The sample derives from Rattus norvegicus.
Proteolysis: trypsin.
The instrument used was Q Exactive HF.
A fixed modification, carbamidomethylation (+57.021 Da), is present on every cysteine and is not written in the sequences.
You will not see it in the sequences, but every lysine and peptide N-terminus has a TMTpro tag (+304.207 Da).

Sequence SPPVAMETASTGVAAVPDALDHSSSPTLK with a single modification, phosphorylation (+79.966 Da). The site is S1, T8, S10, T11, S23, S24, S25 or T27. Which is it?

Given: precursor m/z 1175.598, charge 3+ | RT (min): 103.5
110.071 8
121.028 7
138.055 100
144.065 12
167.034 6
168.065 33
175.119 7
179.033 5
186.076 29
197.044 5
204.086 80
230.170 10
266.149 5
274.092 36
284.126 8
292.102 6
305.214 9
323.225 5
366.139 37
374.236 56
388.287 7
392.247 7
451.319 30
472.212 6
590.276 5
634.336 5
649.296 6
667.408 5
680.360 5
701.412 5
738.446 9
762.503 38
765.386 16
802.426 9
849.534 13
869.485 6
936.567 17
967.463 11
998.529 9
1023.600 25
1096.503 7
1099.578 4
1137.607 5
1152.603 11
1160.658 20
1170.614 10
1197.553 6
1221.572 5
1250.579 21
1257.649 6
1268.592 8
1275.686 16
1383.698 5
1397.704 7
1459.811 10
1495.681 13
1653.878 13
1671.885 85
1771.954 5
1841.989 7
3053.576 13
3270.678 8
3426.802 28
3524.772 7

It is on S1, making the peptide S(ph)PPVAMETASTGVAAVPDALDHSSSPTLK. With the modification on S1 there is a fit to b4 at 765.386, b6 at 967.463 and y28 at 3053.576; with it on T8 there is not. The assignment to S1 agrees with b4 at 765.386, b6 at 967.463 and y28 at 3053.576, while the assignment to S10 does not. S1, not T11, is consistent with b4 at 765.386, b6 at 967.463 and y28 at 3053.576.

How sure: high
Explained peaks: 110.071 -> immonium H, 284.126 -> PDA internal, 305.214 -> whole tag, 451.319 -> y1, 472.212 -> b1, 649.296 -> PDALDH internal, 667.408 -> b4-98, 738.446 -> b5-98, 762.503 -> y4, 765.386 -> b4, 849.534 -> y5, 869.485 -> b6-98, 936.567 -> y6, 967.463 -> b6, 998.529 -> b7-98, 1023.600 -> y7, 1096.503 -> b7, 1099.578 -> b8-98, 1160.658 -> y8, 1170.614 -> b9-98, 1197.553 -> b8, 1250.579 -> b9-18, 1257.649 -> b10-98, 1268.592 -> b9, 1275.686 -> y9, 1459.811 -> y11, 1495.681 -> b12-18, 1653.878 -> y13-18, 1671.885 -> y13, 1841.989 -> y15, 3053.576 -> y28, 3524.772 -> precursor